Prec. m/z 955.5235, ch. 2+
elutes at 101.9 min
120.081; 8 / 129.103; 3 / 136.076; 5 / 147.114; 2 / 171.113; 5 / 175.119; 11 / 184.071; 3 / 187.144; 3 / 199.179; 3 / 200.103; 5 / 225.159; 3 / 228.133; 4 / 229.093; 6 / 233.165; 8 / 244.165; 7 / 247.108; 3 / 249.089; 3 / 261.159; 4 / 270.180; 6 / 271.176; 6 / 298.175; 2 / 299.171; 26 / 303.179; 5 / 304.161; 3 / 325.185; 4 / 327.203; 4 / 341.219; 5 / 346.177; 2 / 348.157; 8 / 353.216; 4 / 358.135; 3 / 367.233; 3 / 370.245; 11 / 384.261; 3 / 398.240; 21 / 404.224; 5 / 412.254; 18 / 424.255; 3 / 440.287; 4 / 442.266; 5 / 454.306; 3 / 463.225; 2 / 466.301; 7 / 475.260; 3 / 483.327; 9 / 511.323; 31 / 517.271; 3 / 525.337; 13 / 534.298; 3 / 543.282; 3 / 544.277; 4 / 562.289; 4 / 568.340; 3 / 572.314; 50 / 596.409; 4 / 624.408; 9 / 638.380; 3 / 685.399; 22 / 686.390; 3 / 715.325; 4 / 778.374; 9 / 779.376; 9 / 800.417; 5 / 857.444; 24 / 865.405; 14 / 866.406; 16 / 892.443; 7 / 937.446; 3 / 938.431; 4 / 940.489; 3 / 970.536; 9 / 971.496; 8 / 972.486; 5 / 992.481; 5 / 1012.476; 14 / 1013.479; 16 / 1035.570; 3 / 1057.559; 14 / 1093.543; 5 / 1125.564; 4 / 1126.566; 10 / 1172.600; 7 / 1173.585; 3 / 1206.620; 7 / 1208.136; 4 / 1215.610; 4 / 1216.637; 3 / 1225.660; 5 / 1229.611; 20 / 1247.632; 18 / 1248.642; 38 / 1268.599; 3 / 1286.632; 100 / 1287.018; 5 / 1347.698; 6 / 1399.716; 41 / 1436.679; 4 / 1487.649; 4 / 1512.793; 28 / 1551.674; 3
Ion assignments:
171.113,b2
175.119,y1
200.103,internal AAG
228.133,internal AGV
270.180,internal GVL
271.176,a4
299.171,b4
303.179,y2
341.219,internal AGVL
370.245,a5
398.240,b5
404.224,y3
475.260,y4
483.327,a6
511.323,b6
572.314,y5
596.409,a7
624.408,b7
685.399,y6
800.417,y7
857.444,y8
970.536,y9
1035.570,b12-H2O
1057.559,y10
1172.600,y11
1229.611,y12
1286.632,y13
1399.716,y14
1512.793,y15
Top candidate: VAAGVLIGGDSIGDIPATQR, 0.99
Molecular formula: C82H140N24O28; Monoisotopic mass: 1909.0269 Da; Precursor error: +2.9 ppm; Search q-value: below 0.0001; Observed mass: 1909.032 Da; Order taken from the database: V1-A2, A3-G4

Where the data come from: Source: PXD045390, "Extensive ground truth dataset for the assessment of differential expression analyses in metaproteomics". The digestion used trypsin. Peptides were fragmented with HCD and the spectra were recorded on Orbitrap Exploris 480.